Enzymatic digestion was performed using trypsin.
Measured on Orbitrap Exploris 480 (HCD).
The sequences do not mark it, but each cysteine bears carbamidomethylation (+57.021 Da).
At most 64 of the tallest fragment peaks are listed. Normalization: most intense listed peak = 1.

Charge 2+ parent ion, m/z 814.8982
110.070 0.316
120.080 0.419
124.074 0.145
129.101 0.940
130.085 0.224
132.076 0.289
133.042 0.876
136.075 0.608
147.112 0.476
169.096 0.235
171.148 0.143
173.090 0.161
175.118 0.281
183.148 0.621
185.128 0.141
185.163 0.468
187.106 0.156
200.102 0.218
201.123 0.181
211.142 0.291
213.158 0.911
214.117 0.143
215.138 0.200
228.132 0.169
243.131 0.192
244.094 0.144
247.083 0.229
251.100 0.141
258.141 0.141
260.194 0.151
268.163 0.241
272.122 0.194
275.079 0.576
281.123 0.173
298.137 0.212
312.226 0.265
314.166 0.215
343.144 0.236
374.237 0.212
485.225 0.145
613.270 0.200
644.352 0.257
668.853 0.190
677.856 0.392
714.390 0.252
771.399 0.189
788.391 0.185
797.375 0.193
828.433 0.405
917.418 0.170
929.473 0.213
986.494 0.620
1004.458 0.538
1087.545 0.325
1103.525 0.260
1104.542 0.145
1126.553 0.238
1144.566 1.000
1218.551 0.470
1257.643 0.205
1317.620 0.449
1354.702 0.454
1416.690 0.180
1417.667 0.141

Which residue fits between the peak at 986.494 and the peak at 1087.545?
The gap equals 101.051 and corresponds to threonine (T), which has a residue mass of 101.048.

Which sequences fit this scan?
GGCPLGTGTGGPGWNIK (99%)

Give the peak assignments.
ion	m/z
y1-H2O	129.101
y1-NH3	130.085
imm C(cam)	133.042
y1	147.112
a3	247.083
y2	260.194
int(PLG)	268.163
b3	275.079
y3	374.237
y14-H2O++	668.853
y14++	677.856
y6	714.390
y7	771.399
y8	828.433
y9	929.473
y10	986.494
y11	1087.545
y12-H2O	1126.553
y12	1144.566
y13	1257.643
y14	1354.702

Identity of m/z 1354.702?
m/z 1354.702 is y14: the last 14 residues (PLGTGTGGPGWNIK), charge 1+.